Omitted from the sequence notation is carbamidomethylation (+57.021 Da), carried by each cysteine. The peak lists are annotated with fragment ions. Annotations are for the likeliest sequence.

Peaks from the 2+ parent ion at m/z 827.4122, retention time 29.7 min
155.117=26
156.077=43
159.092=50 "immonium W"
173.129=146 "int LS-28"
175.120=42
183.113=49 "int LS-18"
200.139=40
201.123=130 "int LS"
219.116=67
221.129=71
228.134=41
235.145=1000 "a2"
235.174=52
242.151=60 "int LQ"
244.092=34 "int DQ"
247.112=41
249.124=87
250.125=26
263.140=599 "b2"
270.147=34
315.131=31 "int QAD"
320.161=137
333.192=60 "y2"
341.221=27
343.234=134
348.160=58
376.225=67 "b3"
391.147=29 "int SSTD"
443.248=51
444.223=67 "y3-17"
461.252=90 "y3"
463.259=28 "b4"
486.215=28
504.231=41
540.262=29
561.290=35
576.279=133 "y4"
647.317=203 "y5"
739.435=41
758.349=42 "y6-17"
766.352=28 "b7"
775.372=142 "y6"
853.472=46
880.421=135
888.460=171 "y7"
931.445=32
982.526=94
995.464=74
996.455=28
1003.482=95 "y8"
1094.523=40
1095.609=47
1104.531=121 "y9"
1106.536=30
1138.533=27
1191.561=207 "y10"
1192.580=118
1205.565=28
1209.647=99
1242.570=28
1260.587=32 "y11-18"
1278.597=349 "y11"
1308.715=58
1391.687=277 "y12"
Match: YVLSSTDLQADQWK (0.99)
Chemical formula: C74H112N18O25; Calculated mass: 1652.8046 Da; Matched intensity: 68%; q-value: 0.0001; Neutral mass: 1652.810 Da

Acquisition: Recorded for this sample: organism: Plasmodium falciparum; strain: NF54; extract: streptavidin pull-down of biotinylated proteins; method: nanoLC-MS/MS Orbitrap Exploris 480 DDA positive mode. Cleavage enzyme: trypsin. Precursors were fragmented using HCD.